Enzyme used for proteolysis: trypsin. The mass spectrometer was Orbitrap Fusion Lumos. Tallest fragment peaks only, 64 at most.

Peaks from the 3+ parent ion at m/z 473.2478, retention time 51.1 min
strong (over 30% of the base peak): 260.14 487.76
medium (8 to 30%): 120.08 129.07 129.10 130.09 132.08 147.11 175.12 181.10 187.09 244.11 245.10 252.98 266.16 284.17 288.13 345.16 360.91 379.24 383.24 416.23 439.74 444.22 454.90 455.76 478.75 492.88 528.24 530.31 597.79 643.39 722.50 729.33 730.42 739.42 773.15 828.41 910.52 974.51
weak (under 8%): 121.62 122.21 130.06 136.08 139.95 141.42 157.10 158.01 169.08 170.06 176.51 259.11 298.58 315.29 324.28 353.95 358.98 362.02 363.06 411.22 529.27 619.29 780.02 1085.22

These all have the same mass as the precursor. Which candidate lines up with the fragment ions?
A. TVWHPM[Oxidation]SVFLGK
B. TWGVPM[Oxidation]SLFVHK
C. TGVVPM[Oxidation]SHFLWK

The answer is B. Matching b and y ions: 1 for A, 11 for B and 1 for C.

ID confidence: 99%
Fragment assignments: y1 = 147.11, y2 = 284.17, y3 = 383.24, y4 = 530.31, y5 = 643.39, y6 = 730.42, y8 = 974.51, y8(2+) = 487.76, b2 = 288.13, b3 = 345.16, b4 = 444.22, y1-H2O = 129.10, y1-NH3 = 130.09, y2-H2O = 266.16, y8-CH4SO = 910.52, y8-CH4SO(2+) = 455.76, y8-H2O(2+) = 478.75, a2 = 260.14, a4 = 416.23, int(GV) = 157.10, int(WG) = 244.11, int(PM[Oxidation]) = 245.10, immonium F = 120.08